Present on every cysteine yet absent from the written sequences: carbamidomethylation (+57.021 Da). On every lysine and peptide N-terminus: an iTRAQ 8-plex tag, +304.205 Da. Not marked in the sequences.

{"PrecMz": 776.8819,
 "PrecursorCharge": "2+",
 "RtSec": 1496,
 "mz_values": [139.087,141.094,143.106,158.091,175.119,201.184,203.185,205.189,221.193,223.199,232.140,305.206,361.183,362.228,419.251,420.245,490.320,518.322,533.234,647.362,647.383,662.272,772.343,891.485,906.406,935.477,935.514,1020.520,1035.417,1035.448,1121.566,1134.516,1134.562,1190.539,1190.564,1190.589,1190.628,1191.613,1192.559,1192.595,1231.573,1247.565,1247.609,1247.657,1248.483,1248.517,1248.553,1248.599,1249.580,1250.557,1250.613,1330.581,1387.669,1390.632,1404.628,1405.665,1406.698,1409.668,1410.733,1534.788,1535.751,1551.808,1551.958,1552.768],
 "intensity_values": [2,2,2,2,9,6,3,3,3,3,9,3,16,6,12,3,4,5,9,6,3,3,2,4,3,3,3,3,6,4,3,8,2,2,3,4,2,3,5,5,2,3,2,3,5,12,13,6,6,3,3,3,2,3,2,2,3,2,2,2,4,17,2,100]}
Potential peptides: {"NVEMLEGDEGR": "99%"}
Chemical formula: C56[13C]7H105N18[15N]O24S; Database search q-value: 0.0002; Protein match: hexokinase (HK1, A0ABI7Y7U3); Organism: Felis catus
Annotation: y1-17 158.091; y1 175.119; y2 232.140; y3 361.183; b1 419.251; a2 490.320; b2 518.322; y5 533.234; b3 647.362; y6 662.272; b5 891.485; y8 906.406; b6 1020.520; y9 1035.448; y10 1134.516; b8 1192.595

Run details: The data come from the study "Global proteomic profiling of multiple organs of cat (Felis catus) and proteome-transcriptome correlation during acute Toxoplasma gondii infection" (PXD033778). Species sampled: Felis catus. The sample: time: 7 days post-infection. The protease used was trypsin. These spectra were measured on TripleTOF 5600.